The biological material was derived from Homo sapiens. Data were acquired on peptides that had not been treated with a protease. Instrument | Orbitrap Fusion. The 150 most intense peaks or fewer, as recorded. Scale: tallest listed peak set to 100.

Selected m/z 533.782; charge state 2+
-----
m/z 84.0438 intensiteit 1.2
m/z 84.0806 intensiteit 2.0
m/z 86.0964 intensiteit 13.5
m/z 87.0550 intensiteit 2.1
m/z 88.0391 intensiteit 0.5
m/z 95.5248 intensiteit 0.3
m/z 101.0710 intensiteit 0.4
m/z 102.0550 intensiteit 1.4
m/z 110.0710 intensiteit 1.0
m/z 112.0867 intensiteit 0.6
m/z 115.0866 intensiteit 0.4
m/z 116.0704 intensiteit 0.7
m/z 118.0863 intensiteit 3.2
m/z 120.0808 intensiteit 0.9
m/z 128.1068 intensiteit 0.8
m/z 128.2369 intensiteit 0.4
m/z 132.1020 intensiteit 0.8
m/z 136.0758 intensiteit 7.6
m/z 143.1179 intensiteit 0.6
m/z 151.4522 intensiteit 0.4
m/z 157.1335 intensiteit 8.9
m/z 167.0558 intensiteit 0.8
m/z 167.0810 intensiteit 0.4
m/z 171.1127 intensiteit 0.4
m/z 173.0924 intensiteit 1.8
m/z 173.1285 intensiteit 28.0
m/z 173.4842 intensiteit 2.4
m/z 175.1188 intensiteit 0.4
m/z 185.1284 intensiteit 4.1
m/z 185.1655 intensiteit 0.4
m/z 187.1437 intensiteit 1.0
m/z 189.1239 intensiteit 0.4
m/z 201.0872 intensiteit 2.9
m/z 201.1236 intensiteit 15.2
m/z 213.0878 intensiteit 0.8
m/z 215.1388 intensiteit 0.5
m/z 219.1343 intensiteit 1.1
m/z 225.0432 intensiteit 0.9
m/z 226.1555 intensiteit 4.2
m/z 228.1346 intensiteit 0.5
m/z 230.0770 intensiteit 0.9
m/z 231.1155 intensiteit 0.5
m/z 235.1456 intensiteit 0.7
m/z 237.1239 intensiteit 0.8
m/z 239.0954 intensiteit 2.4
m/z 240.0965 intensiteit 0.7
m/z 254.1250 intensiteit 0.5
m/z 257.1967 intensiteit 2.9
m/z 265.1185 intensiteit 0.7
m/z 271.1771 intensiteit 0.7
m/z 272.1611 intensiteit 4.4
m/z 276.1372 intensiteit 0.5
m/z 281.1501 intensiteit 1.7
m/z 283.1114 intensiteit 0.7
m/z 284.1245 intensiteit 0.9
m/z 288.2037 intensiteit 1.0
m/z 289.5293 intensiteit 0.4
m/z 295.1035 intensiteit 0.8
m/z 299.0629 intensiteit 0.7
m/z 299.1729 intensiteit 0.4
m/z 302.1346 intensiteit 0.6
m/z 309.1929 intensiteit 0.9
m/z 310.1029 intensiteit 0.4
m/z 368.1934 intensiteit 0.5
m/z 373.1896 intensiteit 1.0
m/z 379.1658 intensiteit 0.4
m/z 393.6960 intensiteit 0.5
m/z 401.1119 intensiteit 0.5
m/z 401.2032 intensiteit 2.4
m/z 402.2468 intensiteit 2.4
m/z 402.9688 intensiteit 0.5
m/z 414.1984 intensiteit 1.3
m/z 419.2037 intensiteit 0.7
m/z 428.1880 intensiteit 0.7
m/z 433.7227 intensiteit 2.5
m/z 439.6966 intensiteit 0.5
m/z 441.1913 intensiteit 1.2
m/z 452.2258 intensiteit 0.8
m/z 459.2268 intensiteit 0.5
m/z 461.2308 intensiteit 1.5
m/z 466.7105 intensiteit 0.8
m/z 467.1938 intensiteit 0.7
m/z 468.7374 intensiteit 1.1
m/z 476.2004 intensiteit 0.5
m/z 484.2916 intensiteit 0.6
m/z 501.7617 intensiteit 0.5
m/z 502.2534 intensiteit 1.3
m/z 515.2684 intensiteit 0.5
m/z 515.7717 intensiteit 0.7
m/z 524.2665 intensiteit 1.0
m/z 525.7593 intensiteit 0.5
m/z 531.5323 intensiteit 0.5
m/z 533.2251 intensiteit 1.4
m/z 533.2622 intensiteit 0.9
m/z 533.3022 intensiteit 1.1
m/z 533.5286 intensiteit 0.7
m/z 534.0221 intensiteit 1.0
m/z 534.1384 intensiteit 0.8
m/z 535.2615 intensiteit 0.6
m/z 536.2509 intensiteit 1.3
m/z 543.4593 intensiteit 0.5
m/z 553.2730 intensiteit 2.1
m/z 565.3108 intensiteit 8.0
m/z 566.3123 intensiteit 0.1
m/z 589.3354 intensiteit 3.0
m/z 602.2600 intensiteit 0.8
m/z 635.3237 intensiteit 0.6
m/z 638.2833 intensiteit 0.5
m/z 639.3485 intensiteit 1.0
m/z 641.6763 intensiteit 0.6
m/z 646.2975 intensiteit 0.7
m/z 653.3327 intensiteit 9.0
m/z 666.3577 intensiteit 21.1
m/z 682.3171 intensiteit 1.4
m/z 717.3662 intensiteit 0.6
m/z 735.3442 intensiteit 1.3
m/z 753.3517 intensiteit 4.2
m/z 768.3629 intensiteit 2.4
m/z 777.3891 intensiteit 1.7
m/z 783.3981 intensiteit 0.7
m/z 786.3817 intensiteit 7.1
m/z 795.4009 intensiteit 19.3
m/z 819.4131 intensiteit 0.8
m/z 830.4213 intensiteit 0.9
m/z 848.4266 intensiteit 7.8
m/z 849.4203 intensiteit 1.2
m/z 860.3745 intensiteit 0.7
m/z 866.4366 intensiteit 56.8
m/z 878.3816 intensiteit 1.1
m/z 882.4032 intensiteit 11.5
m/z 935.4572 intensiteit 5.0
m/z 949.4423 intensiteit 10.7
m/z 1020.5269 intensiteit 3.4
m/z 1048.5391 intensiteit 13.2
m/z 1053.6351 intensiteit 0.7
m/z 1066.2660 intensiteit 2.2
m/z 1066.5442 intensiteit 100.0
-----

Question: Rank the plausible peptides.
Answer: SLAETYNRL (confident)

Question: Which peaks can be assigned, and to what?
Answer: 84.0438 -> immonium E-H2O | 86.0964 -> immonium L/I | 87.0550 -> immonium N | 102.0550 -> immonium E | 112.0867 -> immonium R-NH3 | 132.1020 -> y(1)+ | 136.0758 -> immonium Y | 173.0924 -> internal AE-CO | 173.1285 -> a(2)+ | 201.0872 -> internal AE | 201.1236 -> b(2)+ | 237.1239 -> internal TY-CO | 265.1185 -> internal TY | 271.1771 -> y(2)-NH3+ | 272.1611 -> b(3)+ | 284.1245 -> internal AET-H2O | 288.2037 -> y(2)+ | 302.1346 -> internal AET | 401.2032 -> b(4)+ | 402.2468 -> y(3)+ | 433.7227 -> y(7)++ | 459.2268 -> b(8)-H2O++ | 502.2534 -> b(5)+ | 535.2615 -> internal TYNR | 565.3108 -> y(4)+ | 566.3123 -> y(4)+ iso1 | 666.3577 -> y(5)+ | 777.3891 -> y(6)-H2O+ | 795.4009 -> y(6)+ | 848.4266 -> y(7)-H2O+ | 866.4366 -> y(7)+ | 935.4572 -> b(8)+
Probable second peptide in the scan: ALNDPKM[+15.9949]YV [z=2] - 118.0863 -> y(1)+ | 185.1284 -> b(2)+ | 281.1501 -> y(2)+ | 299.1729 -> b(3)+ | 414.1984 -> b(4)+ | 428.1880 -> y(3)+ | 639.3485 -> b(6)+ | 653.3327 -> y(5)+ | 768.3629 -> y(6)+ | 786.3817 -> b(7)+ | 882.4032 -> y(7)+ | 949.4423 -> b(8)+